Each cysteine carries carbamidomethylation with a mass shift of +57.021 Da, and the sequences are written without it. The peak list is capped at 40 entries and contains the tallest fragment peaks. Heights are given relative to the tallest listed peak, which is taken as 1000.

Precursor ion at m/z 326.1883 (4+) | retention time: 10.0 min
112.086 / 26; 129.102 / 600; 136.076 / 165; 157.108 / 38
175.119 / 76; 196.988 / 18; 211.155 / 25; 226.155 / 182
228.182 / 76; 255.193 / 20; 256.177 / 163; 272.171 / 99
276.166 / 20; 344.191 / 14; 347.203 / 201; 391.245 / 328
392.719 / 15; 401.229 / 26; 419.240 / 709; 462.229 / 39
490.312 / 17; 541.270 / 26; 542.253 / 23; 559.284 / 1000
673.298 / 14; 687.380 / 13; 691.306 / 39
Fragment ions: 175.119 y1 +R, 276.166 y2 +T, 347.203 y3 +A, 462.229 y4 +D, 559.284 y5 +P, 687.380 y6 +K, 344.191 y6^2+, 392.719 y7^2+ +P, 256.177 b2 +RV, 419.240 b3 +Y, 157.108 y1-H2O, 541.270 y5-H2O, 542.253 y5-NH3, 401.229 b3-H2O, 228.182 a2, 391.245 a3, 226.155 internal PK, 112.086 Imm-R-NH3, 136.076 Imm-Y
Putative peptide: RVYVPKPDATR - 99%
Modified residues: none | Formula: C58H96N18O16 | Theoretical neutral mass: 1300.7252 Da | Error: -0.8 ppm | Intensity explained: 79% | Cleavages seen: 9 of 10 | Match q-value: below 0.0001 | Species: Sordaria macrospora | Stretches of unproven order: R1-V2

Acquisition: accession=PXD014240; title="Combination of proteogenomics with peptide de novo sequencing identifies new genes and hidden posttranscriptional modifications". Sample species: Sordaria macrospora. Sample details: strain: R19027 (wild type); genotype: wild type; genome: PRJNA391581; material: mycelium; time: 7 days; medium: BMM liquid medium; method: trypsin digestion, pH 8. The protein sample was treated with trypsin for digestion.